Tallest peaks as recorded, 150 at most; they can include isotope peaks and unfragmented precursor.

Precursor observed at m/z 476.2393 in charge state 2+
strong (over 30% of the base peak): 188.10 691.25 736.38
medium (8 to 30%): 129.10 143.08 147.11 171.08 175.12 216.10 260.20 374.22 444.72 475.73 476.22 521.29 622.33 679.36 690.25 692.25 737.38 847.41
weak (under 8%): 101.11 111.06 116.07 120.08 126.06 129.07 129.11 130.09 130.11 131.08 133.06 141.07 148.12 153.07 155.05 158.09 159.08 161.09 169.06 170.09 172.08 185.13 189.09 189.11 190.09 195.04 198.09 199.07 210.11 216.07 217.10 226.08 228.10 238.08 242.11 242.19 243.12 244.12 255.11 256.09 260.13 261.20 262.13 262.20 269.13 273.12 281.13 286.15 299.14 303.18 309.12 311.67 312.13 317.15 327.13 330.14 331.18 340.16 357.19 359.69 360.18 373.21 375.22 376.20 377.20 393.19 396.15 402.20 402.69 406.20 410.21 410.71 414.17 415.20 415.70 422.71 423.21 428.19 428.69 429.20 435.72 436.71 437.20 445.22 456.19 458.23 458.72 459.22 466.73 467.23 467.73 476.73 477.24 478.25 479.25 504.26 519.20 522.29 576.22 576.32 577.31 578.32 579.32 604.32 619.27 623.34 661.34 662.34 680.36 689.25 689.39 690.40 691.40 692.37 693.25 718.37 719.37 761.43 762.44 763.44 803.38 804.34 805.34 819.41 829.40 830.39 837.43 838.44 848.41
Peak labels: y1 +R = 175.12 | y2 +Q = 303.18 | y3 +A = 374.22 | y4 +F = 521.29 | y5 +T = 622.33 | y5^2+ = 311.67 | y6 +G = 679.36 | y7 +G = 736.38 | y8 +T = 837.43 | b2 +NT = 216.10 | b3 +G = 273.12 | b4 +G = 330.14 | y1-17 = 158.09 | y2-17 = 286.15 | y3-17 = 357.19 | y4-17 = 504.26 | y6-18 = 661.34 | y6-18^2+ = 331.18 | y7-18 = 718.37 | y7-18^2+ = 359.69 | y8-18 = 819.41 | y8-18^2+ = 410.21 | b2-18 = 198.09 | b2-17 = 199.07 | b3-18 = 255.11 | b3-17 = 256.09 | b4-18 = 312.13 | b5-17 = 414.17 | a2 = 188.10 | precursor-18^2+ = 467.23 | internal TG-28 = 131.08 | internal TG-18 = 141.07 | internal TG = 159.08 | Imm-F = 120.08 | Imm-R = 129.11 | a2 isotope = 189.11 | b2 isotope = 217.10 | y3 isotope = 375.22 | y8-18^2+ isotope = 410.71 | precursor-18^2+ isotope = 467.73 | y4 isotope = 522.29 | y5 isotope = 623.34 | y6 isotope = 680.36 | y7-18 isotope = 719.37 | y7 isotope = 737.38
Peptide call: NTGGTFAQR
Conf.: 0.99
Modified residues: none
Formula: C39H62N14O14
Theoretical neutral mass: 950.4570 Da
Share of listed intensity explained: 49%
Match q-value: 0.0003
Protein: Aldehyde ferredoxin oxidoreductase (C3Y92_00790, A0A4V0YQC8)

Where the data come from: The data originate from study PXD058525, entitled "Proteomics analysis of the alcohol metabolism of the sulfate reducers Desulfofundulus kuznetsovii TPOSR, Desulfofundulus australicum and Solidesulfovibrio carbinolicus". The sample: material: cells; genotype: wild type; treatment: electron donor: methanol; dose: 20 mM; medium: sulfate basal medium with cobalt and vitamin B12; time: mid-exponential phase. Protease for the digest: trypsin. The instrument was Orbitrap Exploris 480, and the fragmentation method was HCD.